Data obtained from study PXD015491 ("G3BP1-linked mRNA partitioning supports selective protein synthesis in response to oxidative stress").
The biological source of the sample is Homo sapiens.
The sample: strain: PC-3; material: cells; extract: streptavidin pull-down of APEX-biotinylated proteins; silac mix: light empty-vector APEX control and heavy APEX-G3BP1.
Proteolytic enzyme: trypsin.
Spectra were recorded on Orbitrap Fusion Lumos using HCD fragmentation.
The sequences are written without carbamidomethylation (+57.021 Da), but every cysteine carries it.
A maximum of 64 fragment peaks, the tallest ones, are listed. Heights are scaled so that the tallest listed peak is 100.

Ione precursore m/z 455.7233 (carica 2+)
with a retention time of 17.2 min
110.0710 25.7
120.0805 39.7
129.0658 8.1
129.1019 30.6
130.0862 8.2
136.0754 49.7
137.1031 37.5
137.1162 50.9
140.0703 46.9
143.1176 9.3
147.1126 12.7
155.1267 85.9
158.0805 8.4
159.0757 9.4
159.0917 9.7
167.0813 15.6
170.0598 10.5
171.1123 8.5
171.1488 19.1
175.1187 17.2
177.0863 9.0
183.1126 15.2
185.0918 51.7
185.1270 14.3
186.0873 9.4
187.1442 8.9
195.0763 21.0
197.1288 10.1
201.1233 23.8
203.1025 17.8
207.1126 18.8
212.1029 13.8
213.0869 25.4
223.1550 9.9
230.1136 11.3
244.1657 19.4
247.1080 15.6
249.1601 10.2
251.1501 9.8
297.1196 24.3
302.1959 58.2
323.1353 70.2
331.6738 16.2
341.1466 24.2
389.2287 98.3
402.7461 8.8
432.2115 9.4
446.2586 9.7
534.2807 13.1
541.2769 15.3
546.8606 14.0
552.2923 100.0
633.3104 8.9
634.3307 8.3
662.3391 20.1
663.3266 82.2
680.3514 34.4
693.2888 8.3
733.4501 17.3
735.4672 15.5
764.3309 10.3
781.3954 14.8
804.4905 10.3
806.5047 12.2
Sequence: ETQYSFK[Label:13C(6)15N(2)] 0.99
Mods: a heavy SILAC label on K7; Formula: C35[13C]6H59N7[15N]2O14; Backbone bonds with an ion: 6 of 6; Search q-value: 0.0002; Protein match: Kinesin-like protein KIF23 (KIF23, Q02241); Neutral mass: 909.432 Da
Ion assignments:
* 120.08 = imm. F
* 136.08 = imm. Y
* 137.12 = y1-H2O
* 155.13 = y1
* 203.10 = a2
* 212.10 = int(TQ-H2O)
* 213.09 = b2-H2O
* 230.11 = int(TQ)
* 302.20 = y2
* 331.67 = y5-H2O^2
* 341.15 = b3-H2O
* 389.23 = y3
* 534.28 = y4-H2O
* 552.29 = y4
* 662.34 = y5-H2O
* 663.33 = y5-NH3
* 680.35 = y5
* 781.40 = y6